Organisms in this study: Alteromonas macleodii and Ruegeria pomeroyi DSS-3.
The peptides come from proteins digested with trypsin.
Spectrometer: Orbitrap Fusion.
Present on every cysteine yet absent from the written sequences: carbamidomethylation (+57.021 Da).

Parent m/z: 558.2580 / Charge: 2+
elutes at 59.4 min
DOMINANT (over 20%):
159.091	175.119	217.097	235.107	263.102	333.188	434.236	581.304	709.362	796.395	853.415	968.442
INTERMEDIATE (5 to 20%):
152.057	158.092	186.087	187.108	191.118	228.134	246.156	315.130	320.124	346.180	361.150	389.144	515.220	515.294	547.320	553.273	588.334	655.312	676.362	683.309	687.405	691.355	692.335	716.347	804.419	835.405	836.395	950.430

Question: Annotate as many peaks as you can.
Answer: y1 +R (175.119) | y2 +A (246.156) | y3 +S (333.188) | y4 +T (434.236) | y5 +F (581.304) | y6 +Q (709.362) | y7 +S (796.395) | y8 +G (853.415) | y9 +D (968.442) | b2 +FD (263.102) | b3 +G (320.124) | y1-NH3 (158.092) | y6-H2O (691.355) | y6-NH3 (692.335) | y6-H2O(2+) (346.180) | y8-H2O (835.405) | y8-NH3 (836.395) | y9-H2O (950.430) | b4-H2O (389.144) | a2 (235.107)

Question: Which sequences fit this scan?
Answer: FDGSQFTSAR
Conf.: 99%

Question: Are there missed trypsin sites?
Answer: The peptide contains none.

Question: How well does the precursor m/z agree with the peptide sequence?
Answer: The error is -2.6 ppm, given a calculated m/z of 558.2594.

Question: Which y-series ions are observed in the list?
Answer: y1, y2, y3, y4, y5, y6, y7, y8 and y9.